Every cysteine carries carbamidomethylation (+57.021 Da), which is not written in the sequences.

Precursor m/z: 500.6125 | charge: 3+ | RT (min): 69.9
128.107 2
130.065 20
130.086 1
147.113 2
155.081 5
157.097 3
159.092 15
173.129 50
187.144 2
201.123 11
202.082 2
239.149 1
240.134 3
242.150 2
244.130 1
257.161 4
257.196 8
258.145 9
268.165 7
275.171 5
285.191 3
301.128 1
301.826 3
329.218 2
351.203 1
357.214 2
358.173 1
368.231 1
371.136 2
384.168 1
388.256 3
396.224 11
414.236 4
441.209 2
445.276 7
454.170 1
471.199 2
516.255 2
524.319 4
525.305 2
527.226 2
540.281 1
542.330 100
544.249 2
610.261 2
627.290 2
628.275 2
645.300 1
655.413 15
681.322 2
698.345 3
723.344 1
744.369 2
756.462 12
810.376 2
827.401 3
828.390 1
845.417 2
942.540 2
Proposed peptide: SIGVSNWTIPGLQK
Match confidence: near certain, 99%
Could also be: none close
Chemical formula: C68H110N18O20 | Monoisotopic mass: 1498.8144 Da | Precursor mass error: +0.9 ppm | Matched intensity: 79% | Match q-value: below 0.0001 | Organism: Sordaria macrospora | Measured neutral mass: 1498.816 Da
Fragment ions: 130.086: y1-NH3; 147.113: y1; 155.081: internal-PG; 157.097: internal-GV; 159.092: immonium W; 173.129: a2; 201.123: b2; 202.082: internal-SN; 240.134: b3-H2O; 242.150: internal-LQ; 244.130: internal-GVS; 257.161: y2-H2O; 258.145: b3; 268.165: internal-IPG; 275.171: y2; 301.128: internal-NW; 329.218: a4; 357.214: b4; 358.173: internal-GVSN; 388.256: y3; 396.224: internal-PGLQ; 445.276: y4; 525.305: y5-NH3; 540.281: b6-H2O; 542.330: y5; 655.413: y6; 744.369: b7; 756.462: y7; 827.401: b8-H2O; 828.390: b8-NH3; 845.417: b8; 942.540: y8

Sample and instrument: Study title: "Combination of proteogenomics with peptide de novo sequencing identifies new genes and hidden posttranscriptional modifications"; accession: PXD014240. This one is from Sordaria macrospora. Digestion was done with trypsin.